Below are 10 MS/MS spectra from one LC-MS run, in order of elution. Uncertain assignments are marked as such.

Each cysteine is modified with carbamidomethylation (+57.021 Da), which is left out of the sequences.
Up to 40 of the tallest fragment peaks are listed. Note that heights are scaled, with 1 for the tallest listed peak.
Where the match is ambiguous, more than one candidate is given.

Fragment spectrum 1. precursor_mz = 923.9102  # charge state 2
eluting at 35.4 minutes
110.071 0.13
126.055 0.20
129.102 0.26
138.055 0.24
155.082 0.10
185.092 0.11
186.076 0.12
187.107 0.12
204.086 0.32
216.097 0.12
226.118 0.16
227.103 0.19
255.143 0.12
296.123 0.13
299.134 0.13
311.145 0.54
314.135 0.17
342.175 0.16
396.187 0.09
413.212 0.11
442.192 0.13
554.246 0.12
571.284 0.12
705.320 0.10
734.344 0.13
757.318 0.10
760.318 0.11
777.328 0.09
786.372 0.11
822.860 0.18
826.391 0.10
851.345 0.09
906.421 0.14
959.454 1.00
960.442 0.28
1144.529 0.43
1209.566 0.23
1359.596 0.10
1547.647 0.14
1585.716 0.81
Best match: SSSPESQGQPQYSAASVH
Assignment confidence: very strong
Chemical formula: C76H115N23O31 | Theoretical neutral mass: 1845.8129 Da | Explained intensity: 43% | Backbone bonds with an ion: 8 of 17 | Stretches of unproven order: P4-Q7, G8-Q9, P10-Q11, S13-A14, V17-H18
Peaks accounted for: 110.071 = Imm-H, 255.143 = y2+, 296.123 = SPE-H2O internal, 314.135 = SPE internal, 342.175 = y3+, 413.212 = y4+, 442.192 = PESQ internal, 571.284 = y6+, 734.344 = y7+, 959.454 = y9+, 1144.529 = y11+, 1585.716 = y15+

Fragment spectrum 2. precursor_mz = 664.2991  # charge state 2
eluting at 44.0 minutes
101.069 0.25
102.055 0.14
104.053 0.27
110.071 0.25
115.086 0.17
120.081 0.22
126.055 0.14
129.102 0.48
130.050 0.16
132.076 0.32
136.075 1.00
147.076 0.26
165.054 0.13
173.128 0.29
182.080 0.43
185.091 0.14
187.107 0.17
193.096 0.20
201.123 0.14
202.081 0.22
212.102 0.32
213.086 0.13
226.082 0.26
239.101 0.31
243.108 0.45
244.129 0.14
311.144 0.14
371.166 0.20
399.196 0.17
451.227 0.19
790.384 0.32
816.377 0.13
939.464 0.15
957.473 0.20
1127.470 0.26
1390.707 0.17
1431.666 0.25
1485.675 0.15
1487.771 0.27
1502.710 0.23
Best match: NQPSLGYGQSNY
Assignment confidence: weak
Peaks accounted for: 136.075 = Imm-Y, 182.080 = y1+, 226.082 = b2-NH3+, 243.108 = b2+

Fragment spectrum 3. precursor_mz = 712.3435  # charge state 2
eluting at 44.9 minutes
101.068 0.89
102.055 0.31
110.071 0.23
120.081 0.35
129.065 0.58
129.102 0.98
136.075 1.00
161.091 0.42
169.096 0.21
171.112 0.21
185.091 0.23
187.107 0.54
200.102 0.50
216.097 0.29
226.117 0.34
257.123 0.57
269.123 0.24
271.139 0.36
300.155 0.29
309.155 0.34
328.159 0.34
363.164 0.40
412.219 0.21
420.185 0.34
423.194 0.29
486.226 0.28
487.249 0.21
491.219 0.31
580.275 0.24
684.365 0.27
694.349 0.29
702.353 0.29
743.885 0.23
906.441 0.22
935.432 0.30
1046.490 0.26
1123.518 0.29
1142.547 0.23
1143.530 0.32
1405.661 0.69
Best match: GAQSAASSLAYGAQAA
Assignment confidence: strong
Chemical formula: C59H94N18O23 | Theoretical neutral mass: 1422.6739 Da | Explained intensity: 32% | Backbone bonds with an ion: 5 of 15 | Stretches of unproven order: G1-A2, S4-A6, S7-A10, Y11-Q14
Peaks accounted for: 129.065 = b2+, 136.075 = Imm-Y, 161.091 = y2+, 257.123 = b3+, 271.139 = y3-H2O+, 328.159 = GAQA internal, 363.164 = AYGA internal, 420.185 = YGAQ internal, 486.226 = b6+, 580.275 = y6+, 1046.490 = b12-H2O+

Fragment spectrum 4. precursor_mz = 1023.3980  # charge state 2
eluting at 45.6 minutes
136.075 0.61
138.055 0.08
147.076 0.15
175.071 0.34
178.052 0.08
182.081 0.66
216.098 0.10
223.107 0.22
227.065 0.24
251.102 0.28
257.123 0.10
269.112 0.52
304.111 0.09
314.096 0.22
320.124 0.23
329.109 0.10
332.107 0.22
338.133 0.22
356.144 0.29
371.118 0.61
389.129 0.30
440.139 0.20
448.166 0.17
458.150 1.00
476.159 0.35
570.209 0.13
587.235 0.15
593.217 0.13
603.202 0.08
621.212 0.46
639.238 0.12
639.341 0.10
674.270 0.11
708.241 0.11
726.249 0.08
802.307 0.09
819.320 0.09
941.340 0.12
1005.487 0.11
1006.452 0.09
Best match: (ac)-SDSGSYSQSGGEQQSYSSY
Assignment confidence: very strong
Chemical formula: C83H116N22O39 | Theoretical neutral mass: 2044.7770 Da | Explained intensity: 77% | Backbone bonds with an ion: 8 of 18 | Stretches of unproven order: S1-S3, Y6-S7, Q8-S9, G10-Y16
Peaks accounted for: 136.075 = Imm-Y, 147.076 = SS-CO internal, 175.071 = SS internal, 182.081 = y1+, 216.098 = SQ internal, 227.065 = b2-H2O+, 251.102 = y2-H2O+, 257.123 = QQ internal, 269.112 = y2+, 304.111 = a3+, 314.096 = b3-H2O+, 332.107 = b3+, 338.133 = y3-H2O+, 356.144 = y3+, 371.118 = b4-H2O+, 389.129 = b4+, 448.166 = a5+, 458.150 = b5-H2O+, 476.159 = b5+, 621.212 = b6-H2O+, 708.241 = b7-H2O+, 726.249 = b7+, 941.340 = b9+

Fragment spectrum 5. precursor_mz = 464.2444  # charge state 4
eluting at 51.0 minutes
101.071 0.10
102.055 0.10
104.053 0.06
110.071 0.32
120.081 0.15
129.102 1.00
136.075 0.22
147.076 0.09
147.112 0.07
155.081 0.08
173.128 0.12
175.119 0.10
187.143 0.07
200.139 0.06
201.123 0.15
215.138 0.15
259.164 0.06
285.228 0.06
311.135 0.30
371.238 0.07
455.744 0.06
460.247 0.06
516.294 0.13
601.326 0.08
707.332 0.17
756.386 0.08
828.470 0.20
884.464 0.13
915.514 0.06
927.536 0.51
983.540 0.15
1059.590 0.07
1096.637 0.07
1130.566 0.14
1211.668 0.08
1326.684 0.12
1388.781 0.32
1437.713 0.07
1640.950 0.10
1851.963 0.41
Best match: AKEAQDDLVKTKEELH
Assignment confidence: strong
Chemical formula: C79H132N22O29 | Theoretical neutral mass: 1852.9531 Da | Explained intensity: 18% | Backbone bonds with an ion: 6 of 15 | Stretches of unproven order: A1-K2, E3-Q5, V9-K10, T11-H16
Peaks accounted for: 101.071 = Imm-Q, 102.055 = Imm-E, 110.071 = Imm-H, 200.139 = b2+, 756.386 = y6+, 983.540 = y8+, 1096.637 = y9+, 1211.668 = y10+, 1326.684 = y11+, 1437.713 = y12-NH3+

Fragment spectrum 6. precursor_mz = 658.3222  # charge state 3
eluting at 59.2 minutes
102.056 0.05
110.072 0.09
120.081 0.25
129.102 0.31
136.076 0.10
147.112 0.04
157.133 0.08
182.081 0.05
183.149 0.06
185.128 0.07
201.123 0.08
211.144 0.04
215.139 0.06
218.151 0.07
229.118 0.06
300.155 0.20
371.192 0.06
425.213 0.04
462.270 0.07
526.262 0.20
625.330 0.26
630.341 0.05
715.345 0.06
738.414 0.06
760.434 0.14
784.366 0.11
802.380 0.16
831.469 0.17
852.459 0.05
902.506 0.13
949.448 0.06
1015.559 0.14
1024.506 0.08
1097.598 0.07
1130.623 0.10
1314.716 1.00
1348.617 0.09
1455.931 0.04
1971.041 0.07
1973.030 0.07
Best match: RSVGGSGGGSFGDNLVTRSY
Assignment confidence: strong
Chemical formula: C82H129N27O30 | Theoretical neutral mass: 1971.9399 Da | Explained intensity: 32% | Backbone bonds with an ion: 9 of 19 | Stretches of unproven order: R1-G9, G12-D13, R18-S19
Peaks accounted for: 120.081 = Imm-F, 136.076 = Imm-Y, 182.081 = y1+, 425.213 = y3+, 526.262 = y4+, 625.330 = y5+, 715.345 = b9+, 738.414 = y6+, 784.366 = b10-H2O+, 802.380 = b10+, 852.459 = y7+, 949.448 = b11+, 1024.506 = y9+, 1348.617 = b15+

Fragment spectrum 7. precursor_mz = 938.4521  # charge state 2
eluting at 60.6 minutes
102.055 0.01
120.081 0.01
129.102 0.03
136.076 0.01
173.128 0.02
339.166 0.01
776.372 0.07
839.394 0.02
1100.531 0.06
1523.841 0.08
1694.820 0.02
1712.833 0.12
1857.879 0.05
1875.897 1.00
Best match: (ac)-SVNVNRSVSDQFYRY
Assignment confidence: weak
Peaks accounted for: 102.055 = a1+, 120.081 = Imm-F, 136.076 = Imm-Y, 776.372 = y5+, 839.394 = b14-NH3++, 1100.531 = b10+, 1694.820 = b14+, 1875.897 = p+

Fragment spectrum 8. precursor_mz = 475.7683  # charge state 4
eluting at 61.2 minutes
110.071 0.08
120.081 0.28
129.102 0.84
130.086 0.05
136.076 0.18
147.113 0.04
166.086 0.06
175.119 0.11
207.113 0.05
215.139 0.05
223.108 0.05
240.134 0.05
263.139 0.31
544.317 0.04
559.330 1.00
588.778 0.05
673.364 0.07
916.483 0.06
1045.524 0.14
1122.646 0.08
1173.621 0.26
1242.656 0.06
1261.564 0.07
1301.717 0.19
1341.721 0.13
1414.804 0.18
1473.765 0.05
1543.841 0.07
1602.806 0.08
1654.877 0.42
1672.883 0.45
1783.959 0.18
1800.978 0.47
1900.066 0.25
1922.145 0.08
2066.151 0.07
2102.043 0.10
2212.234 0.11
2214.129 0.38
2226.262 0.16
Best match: VKEEIKKELEDLRDR
Assignment confidence: very strong
Chemical formula: C81H142N24O28 | Theoretical neutral mass: 1899.0425 Da | Explained intensity: 50% | Backbone bonds with an ion: 10 of 14 | Stretches of unproven order: L9-D11, L12-D14
Peaks accounted for: 175.119 = y1+, 559.330 = y4+, 916.483 = y7+, 1045.524 = y8+, 1173.621 = y9+, 1301.717 = y10+, 1341.721 = b11+, 1414.804 = y11+, 1543.841 = y12+, 1654.877 = y13-H2O+, 1672.883 = y13+, 1783.959 = y14-NH3+, 1800.978 = y14+

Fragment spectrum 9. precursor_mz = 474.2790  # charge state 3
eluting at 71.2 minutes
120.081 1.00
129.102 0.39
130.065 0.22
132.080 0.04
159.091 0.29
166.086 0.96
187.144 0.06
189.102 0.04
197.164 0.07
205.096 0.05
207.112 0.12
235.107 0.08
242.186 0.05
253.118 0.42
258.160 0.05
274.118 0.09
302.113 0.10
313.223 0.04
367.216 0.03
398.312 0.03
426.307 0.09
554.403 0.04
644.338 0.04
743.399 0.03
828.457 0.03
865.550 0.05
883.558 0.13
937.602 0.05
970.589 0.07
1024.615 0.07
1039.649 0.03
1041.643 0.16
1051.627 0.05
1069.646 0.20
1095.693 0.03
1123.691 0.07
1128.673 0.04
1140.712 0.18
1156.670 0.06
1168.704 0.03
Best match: KLALKTIDWVSF
Assignment confidence: very strong
Chemical formula: C69H109N15O17 | Theoretical neutral mass: 1419.8126 Da | Explained intensity: 72% | Backbone bonds with an ion: 8 of 11 | Stretches of unproven order: K1-L2, T6-D8
Peaks accounted for: 120.081 = Imm-F, 159.091 = Imm-W, 166.086 = y1+, 235.107 = y2-H2O+, 242.186 = b2+, 253.118 = y2+, 274.118 = DW-CO internal, 302.113 = DW internal, 313.223 = b3+, 398.312 = a4+, 426.307 = b4+, 554.403 = b5+, 865.550 = b8-H2O+, 883.558 = b8+, 1041.643 = a9+, 1051.627 = b9-H2O+, 1069.646 = b9+, 1140.712 = a10+, 1168.704 = b10+

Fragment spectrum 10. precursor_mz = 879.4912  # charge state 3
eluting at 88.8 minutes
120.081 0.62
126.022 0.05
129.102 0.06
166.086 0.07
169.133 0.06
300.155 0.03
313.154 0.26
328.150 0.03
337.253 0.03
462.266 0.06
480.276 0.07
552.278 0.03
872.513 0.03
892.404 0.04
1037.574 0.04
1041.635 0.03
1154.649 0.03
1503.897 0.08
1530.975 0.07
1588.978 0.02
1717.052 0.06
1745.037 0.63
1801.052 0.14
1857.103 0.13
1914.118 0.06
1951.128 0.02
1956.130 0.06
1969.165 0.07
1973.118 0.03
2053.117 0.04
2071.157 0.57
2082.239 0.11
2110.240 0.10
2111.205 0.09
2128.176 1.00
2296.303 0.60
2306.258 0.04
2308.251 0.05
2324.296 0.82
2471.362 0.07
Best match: (ac)-GDLPGLVRLSIALRIQPNDGPVFF
Assignment confidence: strong
Chemical formula: C122H194N32O33 | Theoretical neutral mass: 2635.4486 Da | Explained intensity: 77% | Backbone bonds with an ion: 8 of 23 | Stretches of unproven order: G1-L3, P4-R14, I15-Q16, P17-N18, P21-V22
Peaks accounted for: 120.081 = Imm-F, 166.086 = y1+, 300.155 = a3+, 313.154 = y2+, 328.150 = b3+, 1503.897 = b14+, 1717.052 = a16+, 1745.037 = b16+, 1956.130 = b18+, 2071.157 = b19+, 2128.176 = b20+, 2296.303 = a22+, 2324.296 = b22+, 2471.362 = b23+

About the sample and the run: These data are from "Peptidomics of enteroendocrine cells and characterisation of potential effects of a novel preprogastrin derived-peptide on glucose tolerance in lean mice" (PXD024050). Organism(s): Mus musculus. Enzyme: none (no digestion step). The instrument was Q Exactive.